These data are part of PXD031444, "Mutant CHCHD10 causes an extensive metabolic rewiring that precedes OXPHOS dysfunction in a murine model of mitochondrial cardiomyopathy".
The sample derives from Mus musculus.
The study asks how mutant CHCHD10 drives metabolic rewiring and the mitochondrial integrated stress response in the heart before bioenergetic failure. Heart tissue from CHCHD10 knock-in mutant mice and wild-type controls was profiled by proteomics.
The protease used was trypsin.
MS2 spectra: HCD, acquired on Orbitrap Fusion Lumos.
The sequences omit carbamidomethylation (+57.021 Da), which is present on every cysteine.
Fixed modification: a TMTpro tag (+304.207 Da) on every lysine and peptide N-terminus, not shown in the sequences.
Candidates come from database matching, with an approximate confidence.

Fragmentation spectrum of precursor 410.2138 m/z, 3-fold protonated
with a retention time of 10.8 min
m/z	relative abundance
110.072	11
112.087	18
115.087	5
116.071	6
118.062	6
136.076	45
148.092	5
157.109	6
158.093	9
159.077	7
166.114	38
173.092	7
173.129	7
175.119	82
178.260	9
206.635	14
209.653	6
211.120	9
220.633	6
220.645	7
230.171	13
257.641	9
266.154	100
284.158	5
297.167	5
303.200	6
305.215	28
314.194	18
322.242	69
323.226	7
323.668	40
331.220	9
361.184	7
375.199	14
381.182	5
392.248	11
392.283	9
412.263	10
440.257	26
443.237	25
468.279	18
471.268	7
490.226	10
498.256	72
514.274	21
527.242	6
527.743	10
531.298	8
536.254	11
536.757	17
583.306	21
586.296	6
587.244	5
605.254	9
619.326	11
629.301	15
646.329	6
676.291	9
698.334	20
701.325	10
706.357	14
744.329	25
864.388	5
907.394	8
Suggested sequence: YDDAERR
Confidence in the match: 99%
Monoisotopic mass: 1227.6169 Da | Matched intensity: 53% | Bonds covered: 5 of 6 | Measured neutral mass: 1227.620 Da | Residues the ladder does not order: A4-E5
Assigned peaks:
112.087	imm(R-NH3)
136.076	imm(Y)
157.109	y1-H2O+
158.093	y1-NH3+
166.114	y2++
175.119	y1+
257.641	y4-NH3++
266.154	y4++
305.215	whole tag
314.194	y2-NH3+
323.668	y5++
331.220	y2+
381.182	y6++
443.237	y3-NH3+
468.279	b1+
514.274	y4-NH3+
531.298	y4+
583.306	b2+
629.301	y5-NH3+
646.329	y5+
698.334	b3+
744.329	y6-NH3+